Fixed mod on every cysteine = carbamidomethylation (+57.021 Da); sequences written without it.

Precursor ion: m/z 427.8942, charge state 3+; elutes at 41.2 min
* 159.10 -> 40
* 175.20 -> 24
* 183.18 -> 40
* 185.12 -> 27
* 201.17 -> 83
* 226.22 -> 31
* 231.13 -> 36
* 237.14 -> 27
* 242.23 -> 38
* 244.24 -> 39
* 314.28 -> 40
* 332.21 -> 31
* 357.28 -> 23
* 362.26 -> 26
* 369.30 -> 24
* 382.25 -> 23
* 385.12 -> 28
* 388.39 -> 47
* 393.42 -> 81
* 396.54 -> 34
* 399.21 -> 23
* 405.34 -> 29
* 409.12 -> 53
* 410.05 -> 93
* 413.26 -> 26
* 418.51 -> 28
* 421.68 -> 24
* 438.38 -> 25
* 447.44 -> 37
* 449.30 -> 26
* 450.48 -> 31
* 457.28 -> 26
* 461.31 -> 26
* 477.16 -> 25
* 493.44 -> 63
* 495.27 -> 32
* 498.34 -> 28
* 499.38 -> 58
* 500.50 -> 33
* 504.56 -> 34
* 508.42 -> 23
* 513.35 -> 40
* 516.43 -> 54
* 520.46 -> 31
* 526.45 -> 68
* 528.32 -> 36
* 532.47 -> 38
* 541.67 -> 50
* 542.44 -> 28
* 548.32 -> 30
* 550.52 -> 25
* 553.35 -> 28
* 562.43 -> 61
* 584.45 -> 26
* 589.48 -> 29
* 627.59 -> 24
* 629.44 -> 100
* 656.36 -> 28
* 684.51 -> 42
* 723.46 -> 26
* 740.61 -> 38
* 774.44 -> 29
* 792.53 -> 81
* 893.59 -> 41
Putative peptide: SADDTYIQLKK
Match probability: 99%
Chemical formula: C56H92N14O20
Precursor error: -0.4 ppm
Explained intensity: 22%
Bonds covered: 7 of 10
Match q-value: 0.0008
Order taken from the database: L9-K11
Ions assigned:
* 159.10 -> 40 "b2"
* 175.20 -> 24 "?"
* 183.18 -> 40 "?"
* 185.12 -> 27 "?"
* 201.17 -> 83 "?"
* 226.22 -> 31 "?"
* 231.13 -> 36 "?"
* 237.14 -> 27 "?"
* 242.23 -> 38 "?"
* 244.24 -> 39 "?"
* 314.28 -> 40 "?"
* 332.21 -> 31 "?"
* 357.28 -> 23 "?"
* 362.26 -> 26 "?"
* 369.30 -> 24 "?"
* 382.25 -> 23 "?"
* 385.12 -> 28 "?"
* 388.39 -> 47 "y3"
* 393.42 -> 81 "?"
* 396.54 -> 34 "?"
* 399.21 -> 23 "y10³⁺"
* 405.34 -> 29 "?"
* 409.12 -> 53 "?"
* 410.05 -> 93 "?"
* 413.26 -> 26 "?"
* 418.51 -> 28 "?"
* 421.68 -> 24 "?"
* 438.38 -> 25 "?"
* 447.44 -> 37 "y7²⁺"
* 449.30 -> 26 "?"
* 450.48 -> 31 "?"
* 457.28 -> 26 "?"
* 461.31 -> 26 "?"
* 477.16 -> 25 "?"
* 493.44 -> 63 "?"
* 495.27 -> 32 "?"
* 498.34 -> 28 "y4-H2O"
* 499.38 -> 58 "?"
* 500.50 -> 33 "?"
* 504.56 -> 34 "?"
* 508.42 -> 23 "?"
* 513.35 -> 40 "?"
* 516.43 -> 54 "y4"
* 520.46 -> 31 "?"
* 526.45 -> 68 "?"
* 528.32 -> 36 "?"
* 532.47 -> 38 "?"
* 541.67 -> 50 "?"
* 542.44 -> 28 "?"
* 548.32 -> 30 "?"
* 550.52 -> 25 "?"
* 553.35 -> 28 "y9-H2O²⁺"
* 562.43 -> 61 "y9²⁺"
* 584.45 -> 26 "?"
* 589.48 -> 29 "?"
* 627.59 -> 24 "?"
* 629.44 -> 100 "y5"
* 656.36 -> 28 "?"
* 684.51 -> 42 "?"
* 723.46 -> 26 "?"
* 740.61 -> 38 "?"
* 774.44 -> 29 "?"
* 792.53 -> 81 "y6"
* 893.59 -> 41 "y7"

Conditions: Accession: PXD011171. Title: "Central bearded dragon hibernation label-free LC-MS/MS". The specimen is from Pogona vitticeps. The protease used was trypsin. Instrument used: Orbitrap Fusion Lumos. Fragments were measured at unit resolution, so match them within 0.5 m/z.